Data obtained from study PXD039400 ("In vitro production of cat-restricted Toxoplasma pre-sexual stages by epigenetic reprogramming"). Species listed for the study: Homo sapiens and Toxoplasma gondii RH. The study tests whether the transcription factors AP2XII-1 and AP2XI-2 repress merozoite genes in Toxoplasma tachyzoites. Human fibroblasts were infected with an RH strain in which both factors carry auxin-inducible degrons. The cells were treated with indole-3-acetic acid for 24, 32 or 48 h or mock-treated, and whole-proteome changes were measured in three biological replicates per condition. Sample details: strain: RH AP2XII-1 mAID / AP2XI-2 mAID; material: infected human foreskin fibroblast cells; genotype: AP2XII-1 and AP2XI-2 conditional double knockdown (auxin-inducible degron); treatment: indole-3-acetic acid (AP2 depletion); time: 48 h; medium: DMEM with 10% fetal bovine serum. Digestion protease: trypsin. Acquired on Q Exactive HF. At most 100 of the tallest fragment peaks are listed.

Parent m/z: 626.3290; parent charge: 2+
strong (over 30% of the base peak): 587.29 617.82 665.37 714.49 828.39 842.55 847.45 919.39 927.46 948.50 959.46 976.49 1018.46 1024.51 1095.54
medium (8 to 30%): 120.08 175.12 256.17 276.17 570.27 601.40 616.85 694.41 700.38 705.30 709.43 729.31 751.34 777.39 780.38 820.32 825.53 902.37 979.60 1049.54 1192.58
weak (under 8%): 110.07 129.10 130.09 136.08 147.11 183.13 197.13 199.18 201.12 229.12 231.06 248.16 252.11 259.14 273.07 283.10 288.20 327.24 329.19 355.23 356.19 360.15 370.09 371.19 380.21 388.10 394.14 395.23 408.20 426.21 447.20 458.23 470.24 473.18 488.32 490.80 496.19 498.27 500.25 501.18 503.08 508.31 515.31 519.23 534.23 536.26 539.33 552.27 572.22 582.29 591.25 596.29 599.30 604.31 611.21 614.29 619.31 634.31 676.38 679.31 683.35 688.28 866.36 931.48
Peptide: RAPFDLFETR (prob. 99%)
Modified residues: none | Chemical formula: C57H86N16O16 | Monoisotopic mass: 1250.6408 Da | Mass error: +2.1 ppm | Intensity explained: 52% | Bond coverage: 9 of 9 | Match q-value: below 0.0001 | Protein: Heat shock protein 90 (BN1205_082150, A0A0F7V6Y1) | Protein positions: 323-332 | Protein's organism: Toxoplasma gondii | Precursor neutral mass: 1250.643 Da
Peaks accounted for: 120.08 is imm. F | 175.12 is y1 | 201.12 is int(DL-CO) | 229.12 is int(DL) | 259.14 is y2-NH3 | 276.17 is y2 | 360.15 is int(PFD) | 570.27 is b5-NH3 | 587.29 is b5 | 617.82 is precursor-NH3++ | 665.37 is y5 | 683.35 is b6-NH3 | 700.38 is b6 | 780.38 is y6 | 847.45 is b7 | 927.46 is y7 | 948.50 is a8 | 959.46 is b8-NH3 | 976.49 is b8 | 1024.51 is y8 | 1095.54 is y9